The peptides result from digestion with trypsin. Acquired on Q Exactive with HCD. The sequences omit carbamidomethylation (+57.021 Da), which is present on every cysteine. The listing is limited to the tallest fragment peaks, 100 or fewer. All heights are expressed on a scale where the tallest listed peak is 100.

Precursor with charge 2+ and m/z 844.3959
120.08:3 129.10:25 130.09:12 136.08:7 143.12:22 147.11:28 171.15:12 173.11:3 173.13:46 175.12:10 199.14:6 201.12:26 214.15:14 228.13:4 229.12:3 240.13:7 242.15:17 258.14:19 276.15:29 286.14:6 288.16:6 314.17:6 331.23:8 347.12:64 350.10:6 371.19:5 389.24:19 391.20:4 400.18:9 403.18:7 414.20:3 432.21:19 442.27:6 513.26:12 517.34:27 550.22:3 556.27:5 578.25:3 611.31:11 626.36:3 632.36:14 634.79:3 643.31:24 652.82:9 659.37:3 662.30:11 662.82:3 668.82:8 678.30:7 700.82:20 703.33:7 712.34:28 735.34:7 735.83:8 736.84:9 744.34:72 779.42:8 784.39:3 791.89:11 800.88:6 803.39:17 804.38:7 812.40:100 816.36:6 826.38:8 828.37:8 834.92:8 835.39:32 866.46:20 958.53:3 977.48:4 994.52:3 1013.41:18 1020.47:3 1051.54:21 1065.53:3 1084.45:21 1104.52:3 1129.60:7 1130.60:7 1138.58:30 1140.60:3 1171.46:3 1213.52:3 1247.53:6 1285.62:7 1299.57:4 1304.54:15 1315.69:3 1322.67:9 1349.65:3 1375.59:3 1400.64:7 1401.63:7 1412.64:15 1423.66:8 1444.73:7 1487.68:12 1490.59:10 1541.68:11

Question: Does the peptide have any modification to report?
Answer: Yes (oxidation on M5).

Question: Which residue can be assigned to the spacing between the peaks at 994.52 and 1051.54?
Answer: A residue mass of 57.02, that of glycine (G), matches the observed gap of 57.02.

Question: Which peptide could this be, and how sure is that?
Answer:
1) SLSDM(+15.99)SGQSFDKIEK (confidence 99%)

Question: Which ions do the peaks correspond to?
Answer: 147.11 is y1, 276.15 is y2, 389.24 is y3, 517.34 is y4, 632.36 is y5, 779.42 is y6, 866.46 is y7, 994.52 is y8, 1051.54 is y9, 1138.58 is y10, 1285.62 is y11, 643.31 is y11^2, 1400.64 is y12, 700.82 is y12^2, 1487.68 is y13, 744.34 is y13^2, 800.88 is y14^2, 201.12 is b2, 288.16 is b3, 403.18 is b4, 550.22 is b5, 1171.46 is b11, 1412.64 is b13, 1541.68 is b14, 129.10 is y1-18, 130.09 is y1-17, 258.14 is y2-18, 977.48 is y8-17, 611.31 is y11-64^2, 634.79 is y11-17^2, 668.82 is y12-64^2, 1423.66 is y13-64, 712.34 is y13-64^2, 735.34 is y13-18^2, 735.83 is y13-17^2, 173.13 is a2, 812.40 is prec-64^2, 835.39 is prec-18^2, 350.10 is internal-SDM(+15.99), 391.20 is internal-FDK, 120.08 is immonium F

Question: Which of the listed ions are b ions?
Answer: b2, b3, b4, b5, b11, b13 and b14.